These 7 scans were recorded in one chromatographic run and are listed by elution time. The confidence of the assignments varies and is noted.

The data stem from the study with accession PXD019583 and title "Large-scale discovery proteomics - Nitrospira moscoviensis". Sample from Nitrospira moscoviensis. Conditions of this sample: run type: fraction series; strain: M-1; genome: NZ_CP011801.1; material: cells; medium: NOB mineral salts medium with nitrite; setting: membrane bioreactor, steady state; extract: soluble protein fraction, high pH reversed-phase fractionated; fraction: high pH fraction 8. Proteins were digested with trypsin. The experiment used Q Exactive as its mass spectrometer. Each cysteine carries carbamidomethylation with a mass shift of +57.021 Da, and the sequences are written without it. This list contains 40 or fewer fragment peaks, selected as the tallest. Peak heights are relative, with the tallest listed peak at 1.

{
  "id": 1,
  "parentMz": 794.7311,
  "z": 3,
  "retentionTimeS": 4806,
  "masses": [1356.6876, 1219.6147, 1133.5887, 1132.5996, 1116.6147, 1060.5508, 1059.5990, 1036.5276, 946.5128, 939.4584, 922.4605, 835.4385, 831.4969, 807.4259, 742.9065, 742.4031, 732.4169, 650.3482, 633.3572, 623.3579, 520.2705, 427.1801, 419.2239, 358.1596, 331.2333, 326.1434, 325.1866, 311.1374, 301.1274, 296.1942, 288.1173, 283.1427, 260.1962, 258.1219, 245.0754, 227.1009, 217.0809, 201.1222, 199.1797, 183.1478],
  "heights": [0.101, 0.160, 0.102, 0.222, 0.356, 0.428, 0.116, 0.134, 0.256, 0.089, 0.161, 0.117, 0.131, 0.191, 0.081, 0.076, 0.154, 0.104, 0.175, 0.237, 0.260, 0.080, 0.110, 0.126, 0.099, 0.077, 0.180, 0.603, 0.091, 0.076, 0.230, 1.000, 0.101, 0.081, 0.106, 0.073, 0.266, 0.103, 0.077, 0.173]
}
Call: YFLLSTHYHSPLDFSNQALK at M+1 - highly likely, 90%
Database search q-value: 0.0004 | Source protein: Cysteine--tRNA ligase (cysS, A0A0K2GIP6) | Precursor neutral mass: 2381.171 Da (M+1 peak)
Fragment assignments: a2 283.1427, b2 311.1374, y10 1132.5996, y7 807.4259, y8 922.4605, y12 1356.6876, y2 260.1962, y3 331.2333, int. STH 326.1434

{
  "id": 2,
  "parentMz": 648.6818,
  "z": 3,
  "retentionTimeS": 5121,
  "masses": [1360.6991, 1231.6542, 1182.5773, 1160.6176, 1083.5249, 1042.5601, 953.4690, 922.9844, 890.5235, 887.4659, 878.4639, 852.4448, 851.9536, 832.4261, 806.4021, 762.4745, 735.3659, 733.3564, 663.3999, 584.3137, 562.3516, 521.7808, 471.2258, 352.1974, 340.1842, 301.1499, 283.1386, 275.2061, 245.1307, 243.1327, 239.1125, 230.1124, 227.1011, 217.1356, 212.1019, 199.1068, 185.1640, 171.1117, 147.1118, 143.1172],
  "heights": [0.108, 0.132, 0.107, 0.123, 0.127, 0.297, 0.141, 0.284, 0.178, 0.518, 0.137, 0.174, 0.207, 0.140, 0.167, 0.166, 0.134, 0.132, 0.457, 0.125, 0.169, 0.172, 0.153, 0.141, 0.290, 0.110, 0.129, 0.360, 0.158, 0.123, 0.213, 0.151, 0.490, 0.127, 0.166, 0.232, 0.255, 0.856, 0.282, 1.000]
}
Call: VAAGTALEAFTGAVTSSLKK with a sodium ion in place of a proton (+21.982 Da) (unlocalised) - highly likely, 90%
Source protein: HU, DNA-binding transcriptional regulator, beta subunit (hupB, A0A0K2G735) | Precursor neutral mass: 1943.024 Da
Fragment assignments: a2 143.1172, b2 171.1117, y18++ 887.4659, y6 663.3999, y2 275.2061, y19++ 922.9844, y1 147.1118, y17++ 851.9536, y9 890.5235, y5 562.3516, b9 806.4021, int. AGT-H2O 212.1019, y7 762.4745, int. AGT 230.1124, b10 953.4690, y18-H2O++ 878.4639, b8 735.3659, int. AAGT 301.1499, y13 1360.6991, b13 1182.5773

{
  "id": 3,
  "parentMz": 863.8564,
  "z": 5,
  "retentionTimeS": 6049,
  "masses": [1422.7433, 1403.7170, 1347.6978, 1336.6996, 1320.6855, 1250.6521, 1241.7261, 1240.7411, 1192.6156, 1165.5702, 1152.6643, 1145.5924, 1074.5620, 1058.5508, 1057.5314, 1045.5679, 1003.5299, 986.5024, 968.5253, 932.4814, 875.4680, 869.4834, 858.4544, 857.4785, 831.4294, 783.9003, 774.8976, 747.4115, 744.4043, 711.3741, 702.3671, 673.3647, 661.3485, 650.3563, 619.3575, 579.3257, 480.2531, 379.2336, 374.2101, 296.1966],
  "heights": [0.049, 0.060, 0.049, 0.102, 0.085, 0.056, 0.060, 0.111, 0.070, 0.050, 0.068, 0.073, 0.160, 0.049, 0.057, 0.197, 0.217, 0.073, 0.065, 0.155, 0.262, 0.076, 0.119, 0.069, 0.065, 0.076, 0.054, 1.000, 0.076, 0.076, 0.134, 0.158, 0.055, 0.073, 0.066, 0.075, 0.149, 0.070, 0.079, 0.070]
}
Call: IFTTRPDTLFGATYMVLAPEHPLVPVVTTAAQQPAVAAYR at M+2 - highly likely, 90%
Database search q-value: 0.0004 | Source protein: Leucine--tRNA ligase (leuS, A0A0K2GJ43) | Precursor neutral mass: 4314.246 Da (M+2 peak)
Fragment assignments: y7 747.4115, y8 875.4680, y9 1003.5299, b9 1045.5679, y10 1074.5620, int. PEHPLV 673.3647, b8 932.4814, y4 480.2531, b13-H2O++ 702.3671, y8-NH3 858.4544, b12 1320.6855, y7++ 374.2101, b13++ 711.3741, b14-H2O++ 783.9003, y5 579.3257, y9-NH3 986.5024, y6 650.3563, y11 1145.5924, b10 1192.6156, int. VPV 296.1966, b5 619.3575, b7 831.4294, b13-H2O 1403.7170, y10-NH3 1057.5314, y13 1347.6978

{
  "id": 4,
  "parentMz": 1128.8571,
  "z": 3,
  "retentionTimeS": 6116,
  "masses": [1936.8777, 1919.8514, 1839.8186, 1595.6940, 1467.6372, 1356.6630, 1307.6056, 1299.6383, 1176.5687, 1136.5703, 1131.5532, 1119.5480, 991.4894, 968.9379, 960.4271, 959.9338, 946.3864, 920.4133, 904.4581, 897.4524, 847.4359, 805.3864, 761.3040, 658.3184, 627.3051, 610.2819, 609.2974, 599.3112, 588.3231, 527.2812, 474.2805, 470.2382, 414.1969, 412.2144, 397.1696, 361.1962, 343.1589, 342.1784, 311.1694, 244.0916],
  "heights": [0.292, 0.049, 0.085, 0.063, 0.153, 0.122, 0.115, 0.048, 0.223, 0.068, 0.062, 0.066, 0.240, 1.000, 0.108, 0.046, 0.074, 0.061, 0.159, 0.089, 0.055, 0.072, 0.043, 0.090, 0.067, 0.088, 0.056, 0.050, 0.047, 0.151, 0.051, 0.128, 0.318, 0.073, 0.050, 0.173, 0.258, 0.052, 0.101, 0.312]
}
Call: DQVAIMFP(ox)VNTSGAPPFQCMGQSGGTTNIWR at M+1 - highly likely, 85% or DQVAIM(ox)FPVNTSGAPPFQCMGQSGGTTNIWR at M+1 - less likely, 10%
Positional isomers that this scan does not fully resolve.
Source protein: Putative Nitrite oxidoreductase, membrane subunit (NITMOv2_3624, A0A0K2GGE5) | Precursor neutral mass: 3383.549 Da (M+1 peak)
Fragment assignments, assuming the first: y17++ 968.9379, b4 414.1969, b2 244.0916, y17 1936.8777, b3 343.1589, y9 991.4894, y11 1176.5687, y2 361.1962, y8 904.4581, y13 1467.6372, b5 527.2812, int. PPFQ 470.2382, y12 1307.6056, y17-NH3++ 960.4271, b6 658.3184, y16 1839.8186, b7 805.3864, y10 1119.5480, y14 1595.6940, b10 1131.5532, y16++ 920.4133, y7 847.4359, int. PPF 342.1784, y3 474.2805, b4-NH3 397.1696, y17-NH3 1919.8514, y4 588.3231, y17-H2O++ 959.9338, int. PPFQCM 761.3040

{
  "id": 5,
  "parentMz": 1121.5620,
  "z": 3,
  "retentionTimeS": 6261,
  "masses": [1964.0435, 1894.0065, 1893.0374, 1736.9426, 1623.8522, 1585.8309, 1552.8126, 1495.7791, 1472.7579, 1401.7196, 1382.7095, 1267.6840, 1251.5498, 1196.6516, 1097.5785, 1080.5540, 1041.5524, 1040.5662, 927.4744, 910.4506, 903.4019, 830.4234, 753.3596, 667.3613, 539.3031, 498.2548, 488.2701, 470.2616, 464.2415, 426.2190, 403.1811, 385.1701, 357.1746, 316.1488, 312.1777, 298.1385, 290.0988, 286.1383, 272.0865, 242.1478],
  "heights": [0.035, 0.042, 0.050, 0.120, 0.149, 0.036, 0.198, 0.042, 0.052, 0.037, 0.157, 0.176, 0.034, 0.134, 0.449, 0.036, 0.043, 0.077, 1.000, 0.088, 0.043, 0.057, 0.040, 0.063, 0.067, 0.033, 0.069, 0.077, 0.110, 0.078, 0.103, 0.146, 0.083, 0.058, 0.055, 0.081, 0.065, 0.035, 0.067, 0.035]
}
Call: LSDSLSDNAQGYFAGVLAGLDAVGIPYQLNHR at M+1 - almost certain, 99%
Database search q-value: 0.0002 | Source protein: Histidine--tRNA ligase (hisS, A0A0K2GJW2) | Precursor neutral mass: 3361.664 Da (M+1 peak)
Fragment assignments: y7 927.4744, y9 1097.5785, y14 1552.8126, y11 1267.6840, y12 1382.7095, y15 1623.8522, b4-H2O 385.1701, y10 1196.6516, y16 1736.9426, y7++ 464.2415, b4 403.1811, y7-NH3 910.4506, int. AGLD 357.1746, b3-H2O 298.1385, y3 426.2190, y8 1040.5662, int. SDS-H2O 272.0865, y4 539.3031, int. SDS 290.0988, y5 667.3613, b3 316.1488, y6 830.4234, y2 312.1777, y18 1893.0374, b9 903.4019, int. PYQLNH 753.3596, y9-NH3 1080.5540, y19 1964.0435, int. GLD 286.1383, int. QL 242.1478, b12 1251.5498, b5-H2O 498.2548

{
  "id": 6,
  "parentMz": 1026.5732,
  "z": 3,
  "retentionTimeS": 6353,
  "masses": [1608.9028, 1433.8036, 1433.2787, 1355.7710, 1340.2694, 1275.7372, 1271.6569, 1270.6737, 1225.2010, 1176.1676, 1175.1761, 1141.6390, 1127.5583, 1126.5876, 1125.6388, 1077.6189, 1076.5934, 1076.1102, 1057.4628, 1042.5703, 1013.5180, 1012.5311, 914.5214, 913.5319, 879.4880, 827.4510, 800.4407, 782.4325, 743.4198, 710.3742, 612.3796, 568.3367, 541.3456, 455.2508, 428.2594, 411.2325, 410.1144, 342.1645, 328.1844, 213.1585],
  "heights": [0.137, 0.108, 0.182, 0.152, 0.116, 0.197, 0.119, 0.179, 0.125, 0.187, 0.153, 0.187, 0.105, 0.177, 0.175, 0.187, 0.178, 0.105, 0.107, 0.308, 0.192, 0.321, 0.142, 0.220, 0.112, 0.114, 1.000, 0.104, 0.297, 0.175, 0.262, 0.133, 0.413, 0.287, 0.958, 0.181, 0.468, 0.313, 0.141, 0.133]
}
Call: VLDAETVVVGMRPAVAITLVELGMALPGVR at M+1 - more likely than not, 80% or something unlisted - less likely, 20%
Precursor neutral mass: 3076.698 Da (M+1 peak)
Fragment assignments: y8 800.4407, y4 428.2594, y5 541.3456, y10 1042.5703, y7 743.4198, y6 612.3796, y9 913.5319, y11 1141.6390, y4-NH3 411.2325, b12 1270.6737, b7-H2O 710.3742, y22++ 1125.6388, y23++ 1175.1761, y13 1355.7710, b3 328.1844, b2 213.1585, b8 827.4510, y21++ 1076.1102

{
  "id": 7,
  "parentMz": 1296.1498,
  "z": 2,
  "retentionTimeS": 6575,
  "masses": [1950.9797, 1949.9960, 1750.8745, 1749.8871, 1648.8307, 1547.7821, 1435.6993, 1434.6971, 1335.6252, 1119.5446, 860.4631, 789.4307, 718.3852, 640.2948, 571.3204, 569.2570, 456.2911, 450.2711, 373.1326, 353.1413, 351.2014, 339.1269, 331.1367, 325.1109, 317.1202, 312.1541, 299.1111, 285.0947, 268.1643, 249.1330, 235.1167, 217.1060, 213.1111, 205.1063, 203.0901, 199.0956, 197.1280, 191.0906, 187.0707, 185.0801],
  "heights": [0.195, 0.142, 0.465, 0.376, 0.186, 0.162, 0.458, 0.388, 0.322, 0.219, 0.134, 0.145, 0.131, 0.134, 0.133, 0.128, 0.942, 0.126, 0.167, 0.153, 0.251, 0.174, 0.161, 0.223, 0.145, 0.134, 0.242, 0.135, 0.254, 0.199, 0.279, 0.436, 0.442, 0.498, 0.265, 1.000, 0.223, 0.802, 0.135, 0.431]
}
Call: DAADPVATVTTIVSEMQAAFDARPI at M+2 - almost certain, 99%
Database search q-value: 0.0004 | Source protein: Orotidine 5'-phosphate decarboxylase (pyrF, A0A0K2GJ42) | Precursor neutral mass: 2590.285 Da (M+2 peak)
Fragment assignments: y4 456.2911, y13 iso1 1435.6993, y13 1434.6971, y16 1749.8871, y12 1335.6252, int. PVA 268.1643, y10 1119.5446, y15 1648.8307, b4 373.1326, y14 1547.7821, y7 789.4307, y18 1949.9960, b2 187.0707, y8 860.4631, int. DPV 312.1541, b7 640.2948, y5 571.3204, y6 718.3852, b6 569.2570